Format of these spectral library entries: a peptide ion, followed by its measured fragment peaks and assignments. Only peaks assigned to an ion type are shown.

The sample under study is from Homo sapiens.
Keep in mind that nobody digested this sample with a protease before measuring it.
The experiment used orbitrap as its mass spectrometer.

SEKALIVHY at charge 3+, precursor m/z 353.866
(136.076; 28) <imm. Y>
(182.082; 6) <y1>
(189.088; 17) <a2>
(209.140; 12) <VH-CO internal>
(217.083; 8) <b2>
(237.135; 58) <VH internal>
(301.130; 16) <y2-H2O>
(311.172; 7) <EKA-H2O internal>
(313.225; 5) <KAL internal>
(319.141; 100) <y2>
(327.168; 7) <b3-H2O>
(329.183; 6) <EKA internal>
(345.178; 9) <b3>
(350.220; 18) <IVH internal>
(388.220; 10) <a4>
(398.205; 27) <b4-H2O>
(416.215; 50) <b4>
(418.210; 35) <y3>
(501.307; 24) <a5>
(529.300; 18) <b5>
(531.295; 20) <y4>
(715.417; 9) <y6>
Estimated confidence: 0.99

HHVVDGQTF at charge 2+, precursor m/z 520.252
(72.081; 13) <imm. V>
(74.061; 44) <imm. T>
(84.045; 15) <imm. Q-NH3>
(110.071; 28) <imm. H>
(120.081; 50) <imm. F>
(166.086; 81) <y1>
(237.134; 10) <b4++>
(249.123; 14) <y2-H2O>
(267.134; 76) <y2>
(275.125; 59) <b2>
(356.183; 26) <b3-H2O>
(374.193; 36) <b3>
(434.203; 10) <y4-H2O>
(473.261; 36) <b4>
(588.288; 42) <b5>
(645.309; 39) <b6>
(745.371; 12) <a7>
(773.369; 100) <b7>
(856.404; 23) <b8-H2O>
(874.415; 25) <b8>
Estimated confidence: 0.99